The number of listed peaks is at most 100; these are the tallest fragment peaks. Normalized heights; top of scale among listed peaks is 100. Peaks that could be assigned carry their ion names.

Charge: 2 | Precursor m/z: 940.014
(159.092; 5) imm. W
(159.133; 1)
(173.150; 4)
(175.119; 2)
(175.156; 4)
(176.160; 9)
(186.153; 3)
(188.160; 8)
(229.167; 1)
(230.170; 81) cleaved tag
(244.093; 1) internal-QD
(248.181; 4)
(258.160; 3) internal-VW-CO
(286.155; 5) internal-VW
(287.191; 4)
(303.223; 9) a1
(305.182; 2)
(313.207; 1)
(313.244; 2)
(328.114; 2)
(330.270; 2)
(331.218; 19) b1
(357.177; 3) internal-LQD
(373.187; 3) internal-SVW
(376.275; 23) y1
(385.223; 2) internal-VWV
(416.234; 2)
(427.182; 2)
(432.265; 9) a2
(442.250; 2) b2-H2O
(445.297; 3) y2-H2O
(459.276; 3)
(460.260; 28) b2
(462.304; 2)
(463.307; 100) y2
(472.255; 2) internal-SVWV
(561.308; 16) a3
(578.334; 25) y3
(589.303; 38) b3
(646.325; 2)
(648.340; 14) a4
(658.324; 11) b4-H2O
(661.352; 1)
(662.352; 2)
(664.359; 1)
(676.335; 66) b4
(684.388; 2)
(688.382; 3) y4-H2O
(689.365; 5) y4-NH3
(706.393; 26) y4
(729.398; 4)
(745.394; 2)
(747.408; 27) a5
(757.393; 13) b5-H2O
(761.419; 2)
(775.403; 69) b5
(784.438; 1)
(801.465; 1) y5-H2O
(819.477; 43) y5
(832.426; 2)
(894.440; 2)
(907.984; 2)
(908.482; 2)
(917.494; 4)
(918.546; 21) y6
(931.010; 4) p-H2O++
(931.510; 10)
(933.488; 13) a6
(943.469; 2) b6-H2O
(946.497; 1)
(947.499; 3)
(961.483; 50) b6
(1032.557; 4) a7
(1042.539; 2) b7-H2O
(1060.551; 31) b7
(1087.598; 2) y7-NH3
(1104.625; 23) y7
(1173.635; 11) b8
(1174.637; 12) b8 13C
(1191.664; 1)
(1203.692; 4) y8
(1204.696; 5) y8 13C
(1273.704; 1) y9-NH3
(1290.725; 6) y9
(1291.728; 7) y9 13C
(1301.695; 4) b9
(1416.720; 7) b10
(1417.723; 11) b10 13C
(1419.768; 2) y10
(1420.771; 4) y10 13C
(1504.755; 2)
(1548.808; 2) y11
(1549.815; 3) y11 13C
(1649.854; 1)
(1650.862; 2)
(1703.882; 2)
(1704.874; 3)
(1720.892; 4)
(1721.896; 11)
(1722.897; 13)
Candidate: [+229.1629]-TEESVWVLQDSK[+229.1629] (near certain)
Molecular formula: C78[13C]8H137N17[15N]2O27
Theoretical neutral mass: 1878.0140 Da
Share of listed intensity explained: 86%
Bonds covered: 11 of 11
From protein: Nuclear migration protein nudC (nudC, Q9VVA6)
Position in protein: 229-240
Precursor neutral mass: 1878.013 Da

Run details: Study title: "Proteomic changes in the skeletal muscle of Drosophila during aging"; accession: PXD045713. The analysed material came from Drosophila melanogaster. Experimental condition: run type: fraction series; strain: w1118; material: thorax (skeletal muscle), male; mixed conditions: age 1 week and 8 weeks; fraction: 12. The proteins underwent trypsin digestion. Mass spectrometer Orbitrap Fusion, fragmentation HCD.